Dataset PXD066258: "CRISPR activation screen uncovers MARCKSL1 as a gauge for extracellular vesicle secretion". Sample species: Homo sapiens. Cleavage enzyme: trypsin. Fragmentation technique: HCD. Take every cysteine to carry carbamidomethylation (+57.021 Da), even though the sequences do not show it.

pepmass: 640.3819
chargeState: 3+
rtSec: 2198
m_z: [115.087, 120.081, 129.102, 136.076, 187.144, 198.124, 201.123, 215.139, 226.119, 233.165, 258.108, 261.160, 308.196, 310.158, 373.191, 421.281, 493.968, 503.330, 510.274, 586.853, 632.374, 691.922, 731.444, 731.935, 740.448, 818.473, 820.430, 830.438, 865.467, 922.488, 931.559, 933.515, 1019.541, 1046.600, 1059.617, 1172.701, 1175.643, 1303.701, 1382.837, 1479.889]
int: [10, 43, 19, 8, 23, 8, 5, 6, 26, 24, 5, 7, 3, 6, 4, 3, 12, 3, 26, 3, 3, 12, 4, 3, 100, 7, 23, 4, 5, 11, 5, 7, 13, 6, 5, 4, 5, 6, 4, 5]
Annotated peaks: 503.330 = y4, 632.374 = y5 +E, 731.444 = y6 +V, 818.473 = y7 +S, 931.559 = y8 +L, 1059.617 = y9 +Q, 1172.701 = y10 +L, 586.853 = y10++, 1382.837 = y12 +PI, 691.922 = y12++, 1479.889 = y13 +P, 740.448 = y13++, 215.139 = b2 +TI, 731.935 = y13-NH3++, 187.144 = a2, 308.196 = internal PPI, 421.281 = internal PPIL
Proposed peptide: TIPQPPILQLSVEKLSR
Reliability: 99%
Formula: C87H151N23O25
Precursor mass error: -0.7 ppm
Bond coverage: 10 of 16
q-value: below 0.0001
Organism: Homo sapiens
Order not shown by the fragments: T1-I2, P3-Q4, P6-I7, K14-R17